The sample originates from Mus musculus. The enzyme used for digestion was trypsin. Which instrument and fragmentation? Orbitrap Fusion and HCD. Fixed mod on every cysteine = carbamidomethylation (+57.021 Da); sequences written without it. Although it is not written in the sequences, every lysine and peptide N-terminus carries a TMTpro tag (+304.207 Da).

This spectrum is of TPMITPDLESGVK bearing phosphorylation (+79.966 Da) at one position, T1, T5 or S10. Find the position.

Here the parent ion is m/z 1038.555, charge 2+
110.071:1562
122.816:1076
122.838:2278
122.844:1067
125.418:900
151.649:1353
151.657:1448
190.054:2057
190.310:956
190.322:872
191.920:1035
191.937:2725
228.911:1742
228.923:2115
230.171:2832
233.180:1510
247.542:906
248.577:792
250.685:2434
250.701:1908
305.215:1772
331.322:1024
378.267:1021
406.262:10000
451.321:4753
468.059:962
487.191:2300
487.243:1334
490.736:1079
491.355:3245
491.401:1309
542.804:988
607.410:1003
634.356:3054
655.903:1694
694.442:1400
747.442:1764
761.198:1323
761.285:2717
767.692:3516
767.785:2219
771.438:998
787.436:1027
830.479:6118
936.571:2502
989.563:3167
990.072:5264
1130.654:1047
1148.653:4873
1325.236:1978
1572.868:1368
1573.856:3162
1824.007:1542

Result: site T5, TPMIT(+79.97)PDLESGVK. Looking at b1 at 406.262, b3 at 634.356 and b4 at 747.442, the match is with T5, not with T1. It is T5, and not S10, that fits y4 at 694.442, y6 at 936.571 and y8 at 1148.653.

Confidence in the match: 99%
Interpreted peaks: 305.215 is cleaved tag | 378.267 is a1 | 406.262 is b1 | 451.321 is y1 | 607.410 is y3 | 634.356 is b3 | 694.442 is y4 | 747.442 is b4 | 830.479 is b5-H3PO4 | 936.571 is y6 | 989.563 is p-H3PO4++ | 990.072 is p-H3PO4++ isotope | 1148.653 is y8 | 1572.868 is y12-H3PO4